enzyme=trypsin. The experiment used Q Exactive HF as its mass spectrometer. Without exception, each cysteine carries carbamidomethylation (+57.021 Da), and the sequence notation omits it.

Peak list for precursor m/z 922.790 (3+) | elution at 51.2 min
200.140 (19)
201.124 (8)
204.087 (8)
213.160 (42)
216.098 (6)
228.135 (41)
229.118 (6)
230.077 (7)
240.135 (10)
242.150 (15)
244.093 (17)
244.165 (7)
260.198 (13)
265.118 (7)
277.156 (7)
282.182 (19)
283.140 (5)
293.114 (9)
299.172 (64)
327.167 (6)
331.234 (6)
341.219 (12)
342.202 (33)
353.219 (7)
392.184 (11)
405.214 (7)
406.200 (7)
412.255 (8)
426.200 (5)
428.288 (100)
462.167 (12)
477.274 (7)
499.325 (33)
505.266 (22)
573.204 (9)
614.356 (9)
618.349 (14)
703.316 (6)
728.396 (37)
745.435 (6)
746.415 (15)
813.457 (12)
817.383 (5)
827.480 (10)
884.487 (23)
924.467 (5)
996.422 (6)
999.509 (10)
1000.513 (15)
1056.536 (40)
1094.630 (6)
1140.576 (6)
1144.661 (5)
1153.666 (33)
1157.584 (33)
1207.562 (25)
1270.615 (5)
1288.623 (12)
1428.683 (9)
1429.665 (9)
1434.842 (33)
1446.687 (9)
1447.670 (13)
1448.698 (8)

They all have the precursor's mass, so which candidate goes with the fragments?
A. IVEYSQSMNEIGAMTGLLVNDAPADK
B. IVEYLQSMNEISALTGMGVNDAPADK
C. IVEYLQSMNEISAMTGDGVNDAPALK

Answer: C
Looking at matched b and y ions, we get 3 for A, 8 for B and 18 for C.

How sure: near certain, 99%
Assigned peaks: 201.124 (internal IS); 213.160 (b2); 216.098 (internal QS); 229.118 (internal VE); 230.077 (internal ND); 240.135 (internal APA); 242.150 (internal LQ); 244.093 (internal NE); 260.198 (y2); 265.118 (internal EY-CO); 277.156 (internal YL); 282.182 (internal PAL); 293.114 (internal EY); 331.234 (y3); 342.202 (b3); 353.219 (internal APAL); 392.184 (internal VEY); 405.214 (internal YLQ); 406.200 (internal EYL); 428.288 (y4); 462.167 (internal SMNE); 477.274 (a4); 499.325 (y5); 505.266 (b4); 614.356 (y6); 618.349 (b5); 728.396 (y7); 746.415 (b6); 884.487 (y9); 999.509 (y10); 1056.536 (y11); 1157.584 (y12); 1207.562 (b10); 1270.615 (y13-H2O); 1288.623 (y13); 1428.683 (y15-H2O); 1429.665 (y15-NH3); 1446.687 (y15)